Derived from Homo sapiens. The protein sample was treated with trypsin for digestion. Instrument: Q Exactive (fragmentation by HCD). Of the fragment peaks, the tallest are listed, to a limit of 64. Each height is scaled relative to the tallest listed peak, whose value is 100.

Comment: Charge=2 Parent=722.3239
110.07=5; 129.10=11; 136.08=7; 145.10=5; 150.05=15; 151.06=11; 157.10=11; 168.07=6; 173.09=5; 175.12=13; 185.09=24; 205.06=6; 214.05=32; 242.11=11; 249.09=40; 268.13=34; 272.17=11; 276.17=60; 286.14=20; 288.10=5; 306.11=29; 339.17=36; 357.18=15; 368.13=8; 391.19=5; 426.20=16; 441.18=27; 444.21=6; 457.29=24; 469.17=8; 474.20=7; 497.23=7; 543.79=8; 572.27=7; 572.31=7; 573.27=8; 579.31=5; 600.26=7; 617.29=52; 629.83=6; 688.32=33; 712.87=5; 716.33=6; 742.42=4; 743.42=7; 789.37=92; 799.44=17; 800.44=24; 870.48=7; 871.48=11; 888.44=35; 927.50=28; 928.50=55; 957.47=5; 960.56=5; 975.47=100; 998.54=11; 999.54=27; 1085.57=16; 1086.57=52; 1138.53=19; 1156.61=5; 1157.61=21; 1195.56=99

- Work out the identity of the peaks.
  y1 +R at 175.12 | y2 +T at 276.17 | y3 +D at 391.19 | y5 +PE at 617.29 | y6 +A at 688.32 | y7 +T at 789.37 | y8 +V at 888.44 | y9 +S at 975.47 | y10 +Y at 1138.53 | y11 +G at 1195.56 | b2 +TM(ox) at 249.09 | b3 +G at 306.11 | b4 +Y at 469.17 | y5-17 at 600.26 | y9-18 at 957.47 | b2-64 at 185.09 | b3-64 at 242.11 | b3-18 at 288.10 | a4 at 441.18 | internal TA-28 at 145.10 | internal TA at 173.09 | internal M(ox)G at 205.06 | internal M(ox)GY at 368.13 | imm(Y) at 136.08

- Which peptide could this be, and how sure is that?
  #1 TM(ox)GYSVTAPEDTR [0.99]